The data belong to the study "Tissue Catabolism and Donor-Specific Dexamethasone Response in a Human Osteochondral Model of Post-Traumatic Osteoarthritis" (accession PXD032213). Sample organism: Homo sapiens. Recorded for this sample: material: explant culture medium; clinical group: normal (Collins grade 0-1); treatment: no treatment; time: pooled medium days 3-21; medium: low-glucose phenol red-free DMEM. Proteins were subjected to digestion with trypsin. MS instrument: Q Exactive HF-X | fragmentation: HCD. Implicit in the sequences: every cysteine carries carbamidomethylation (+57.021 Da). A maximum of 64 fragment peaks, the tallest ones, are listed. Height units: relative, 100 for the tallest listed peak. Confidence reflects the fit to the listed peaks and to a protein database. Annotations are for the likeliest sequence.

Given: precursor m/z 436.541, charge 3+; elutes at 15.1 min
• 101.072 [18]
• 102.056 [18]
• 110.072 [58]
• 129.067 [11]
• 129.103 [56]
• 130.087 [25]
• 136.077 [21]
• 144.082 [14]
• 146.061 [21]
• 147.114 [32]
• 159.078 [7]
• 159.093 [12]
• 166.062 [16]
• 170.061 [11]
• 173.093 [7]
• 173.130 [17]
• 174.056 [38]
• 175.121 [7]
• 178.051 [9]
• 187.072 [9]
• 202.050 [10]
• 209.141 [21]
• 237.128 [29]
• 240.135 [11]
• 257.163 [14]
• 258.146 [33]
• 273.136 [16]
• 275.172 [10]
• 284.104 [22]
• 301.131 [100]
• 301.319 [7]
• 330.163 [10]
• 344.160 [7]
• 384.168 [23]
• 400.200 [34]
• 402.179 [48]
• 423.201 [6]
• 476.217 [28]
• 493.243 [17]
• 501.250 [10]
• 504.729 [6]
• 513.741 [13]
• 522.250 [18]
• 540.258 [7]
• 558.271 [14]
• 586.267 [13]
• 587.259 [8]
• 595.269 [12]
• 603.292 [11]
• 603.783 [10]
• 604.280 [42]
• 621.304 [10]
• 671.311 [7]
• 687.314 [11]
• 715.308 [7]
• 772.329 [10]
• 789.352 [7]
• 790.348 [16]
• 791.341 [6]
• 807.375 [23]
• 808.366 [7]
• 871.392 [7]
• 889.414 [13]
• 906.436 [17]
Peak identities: y1 +K at 147.114; y2 +Q at 275.172; y3 +W(diox) at 493.243; y4 +Q at 621.304; y6 +GE at 807.375; y7 +V at 906.436; y8++ +H at 522.250; y9++ +Y at 603.783; b3 +TYH at 402.179; b4 +V at 501.250; b5 +G at 558.271; b6 +E at 687.314; b6++ at 344.160; y1-H2O at 129.103; y1-NH3 at 130.087; y2-H2O at 257.163; y2-NH3 at 258.146; y3-NH3 at 476.217; y4-H2O at 603.292; y4-NH3 at 604.280; y6-H2O at 789.352; y6-NH3 at 790.348; y7-NH3 at 889.414; y8-NH3++ at 513.741; y9-NH3++ at 595.269; b3-H2O at 384.168; b5-H2O at 540.258; GE-CO internal at 159.078; GE internal at 187.072; YH-CO internal at 273.136; YH internal at 301.131; YHV internal at 400.200; HVGE internal at 423.201; imm Q at 101.072; imm E at 102.056; imm H at 110.072; imm Y at 136.077; imm W at 159.093
Rank 1: TYHVGEQW(diox)QK - fairly confident
Matched intensity: 71%
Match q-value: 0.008
Protein match: Fibronectin (FN1, P02751)
Position in protein: 2392-2401
Taxon: Homo sapiens